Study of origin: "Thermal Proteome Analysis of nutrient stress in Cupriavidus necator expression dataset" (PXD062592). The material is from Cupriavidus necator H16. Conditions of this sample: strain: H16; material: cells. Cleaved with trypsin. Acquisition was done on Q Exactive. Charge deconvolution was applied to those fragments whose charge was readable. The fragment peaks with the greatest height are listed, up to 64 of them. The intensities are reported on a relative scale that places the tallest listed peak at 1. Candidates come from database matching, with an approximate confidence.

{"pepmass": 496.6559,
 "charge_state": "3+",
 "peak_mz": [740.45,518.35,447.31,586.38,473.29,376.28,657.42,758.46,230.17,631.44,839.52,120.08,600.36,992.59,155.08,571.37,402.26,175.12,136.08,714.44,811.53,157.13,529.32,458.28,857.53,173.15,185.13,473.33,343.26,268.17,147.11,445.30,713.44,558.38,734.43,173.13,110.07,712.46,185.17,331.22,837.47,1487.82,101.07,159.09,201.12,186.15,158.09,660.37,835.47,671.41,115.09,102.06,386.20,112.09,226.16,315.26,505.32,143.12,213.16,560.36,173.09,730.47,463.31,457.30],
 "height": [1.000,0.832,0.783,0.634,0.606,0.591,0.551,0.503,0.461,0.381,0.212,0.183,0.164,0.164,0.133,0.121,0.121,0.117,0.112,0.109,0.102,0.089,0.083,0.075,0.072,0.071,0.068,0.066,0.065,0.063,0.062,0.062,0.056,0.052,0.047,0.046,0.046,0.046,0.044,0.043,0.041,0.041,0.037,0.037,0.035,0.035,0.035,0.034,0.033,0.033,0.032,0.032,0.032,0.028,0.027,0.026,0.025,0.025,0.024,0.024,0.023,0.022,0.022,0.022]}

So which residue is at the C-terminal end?
K (lysine).

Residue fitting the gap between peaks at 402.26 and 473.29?
Gap of 71.03 observed, consistent with residue mass 71.04 for alanine (A).

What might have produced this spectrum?
[TMT6plex]-TAAIATVLAAK[TMT6plex]
Estimated confidence: 99%
Next best: none in contention

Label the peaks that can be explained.
155.08: int. AT-18 | 157.13: int. AI-28 | 173.09: int. AT | 173.13: int. TV-28 | 185.13: int. AI | 185.17: int. VL-28 | 201.12: int. TV | 213.16: int. VL | 230.17: cleaved tag | 331.22: b1 | 376.28: y1 | 402.26: b2 | 445.30: a3 | 447.31: y2 | 473.29: b3 | 518.35: y3 | 558.38: a4 | 586.38: b4 | 631.44: y4 | 657.42: b5 | 730.47: a6 | 740.45: b6-18 | 758.46: b6 | 839.52: b7-18 | 857.53: b7

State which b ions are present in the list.
b1, b2, b3, b4, b5, b6 and b7.

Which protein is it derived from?
Elongation factor Tu (tuf1, Q0K5Z9), residues 29 to 39.

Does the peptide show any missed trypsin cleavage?
None present.

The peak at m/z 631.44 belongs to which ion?
m/z 631.44 is assigned as y4, that is, the last 4 residues (LAAK), charge 1+.